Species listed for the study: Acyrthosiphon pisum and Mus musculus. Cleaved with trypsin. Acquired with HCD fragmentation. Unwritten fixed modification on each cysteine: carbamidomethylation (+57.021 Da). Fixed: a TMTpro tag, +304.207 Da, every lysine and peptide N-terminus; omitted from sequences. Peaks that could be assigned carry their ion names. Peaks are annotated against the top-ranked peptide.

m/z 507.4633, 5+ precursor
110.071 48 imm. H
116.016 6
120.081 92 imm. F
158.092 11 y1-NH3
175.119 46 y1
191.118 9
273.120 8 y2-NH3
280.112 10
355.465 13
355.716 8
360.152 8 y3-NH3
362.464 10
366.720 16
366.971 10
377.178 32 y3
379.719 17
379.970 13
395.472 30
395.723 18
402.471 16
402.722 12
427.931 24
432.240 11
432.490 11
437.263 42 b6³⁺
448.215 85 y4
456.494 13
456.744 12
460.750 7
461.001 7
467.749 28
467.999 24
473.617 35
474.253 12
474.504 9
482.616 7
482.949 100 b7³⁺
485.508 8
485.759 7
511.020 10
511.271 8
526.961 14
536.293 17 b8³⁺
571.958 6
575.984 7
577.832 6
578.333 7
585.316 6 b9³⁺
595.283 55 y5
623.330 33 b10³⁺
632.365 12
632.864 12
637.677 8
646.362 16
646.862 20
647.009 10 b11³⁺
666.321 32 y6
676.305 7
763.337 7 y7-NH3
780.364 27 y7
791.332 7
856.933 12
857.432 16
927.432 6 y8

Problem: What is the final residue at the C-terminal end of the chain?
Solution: That is arginine (R).

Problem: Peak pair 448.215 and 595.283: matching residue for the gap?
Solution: They sit 147.068 apart, and that matches phenylalanine (F) (residue mass 147.068).

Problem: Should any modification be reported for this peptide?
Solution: No, none to report.

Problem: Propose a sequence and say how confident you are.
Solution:
1. ERGETKHCFNAFASDR (99%)